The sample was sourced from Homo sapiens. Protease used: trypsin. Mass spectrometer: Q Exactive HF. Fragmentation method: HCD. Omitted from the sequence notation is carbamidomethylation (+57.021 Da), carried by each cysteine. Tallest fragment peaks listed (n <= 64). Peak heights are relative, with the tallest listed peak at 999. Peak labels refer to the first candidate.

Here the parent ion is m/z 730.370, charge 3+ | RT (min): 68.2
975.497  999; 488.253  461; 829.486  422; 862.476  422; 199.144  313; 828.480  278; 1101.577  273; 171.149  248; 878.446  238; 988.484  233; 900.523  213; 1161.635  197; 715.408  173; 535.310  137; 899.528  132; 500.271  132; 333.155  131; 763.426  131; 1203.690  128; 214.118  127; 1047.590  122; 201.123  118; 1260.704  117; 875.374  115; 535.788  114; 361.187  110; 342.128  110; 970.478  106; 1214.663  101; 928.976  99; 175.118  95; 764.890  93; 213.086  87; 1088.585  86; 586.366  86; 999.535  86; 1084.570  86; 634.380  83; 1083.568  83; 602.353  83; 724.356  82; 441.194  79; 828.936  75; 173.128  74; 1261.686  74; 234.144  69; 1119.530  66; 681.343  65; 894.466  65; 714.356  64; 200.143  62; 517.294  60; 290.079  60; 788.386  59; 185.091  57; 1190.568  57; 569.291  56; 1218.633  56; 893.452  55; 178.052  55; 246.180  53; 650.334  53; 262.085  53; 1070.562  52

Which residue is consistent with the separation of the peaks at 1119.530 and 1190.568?
Delta = 71.038; match: alanine (A) (residue mass 71.037).

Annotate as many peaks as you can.
175.118 = y1 | 333.155 = b3 | 500.271 = y8^2 | 535.788 = y9^2 | 586.366 = y5 | 681.343 = y18^3 | 715.408 = y6 | 764.890 = y13^2 | 828.936 = y14^2 | 862.476 = y7 | 893.452 = y15^2 | 928.976 = y16^2 | 999.535 = y8 | 1070.562 = y9 | 1119.530 = b10 | 1190.568 = b11

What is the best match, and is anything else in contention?
FGQAEKTELDAHFENLLAR 99%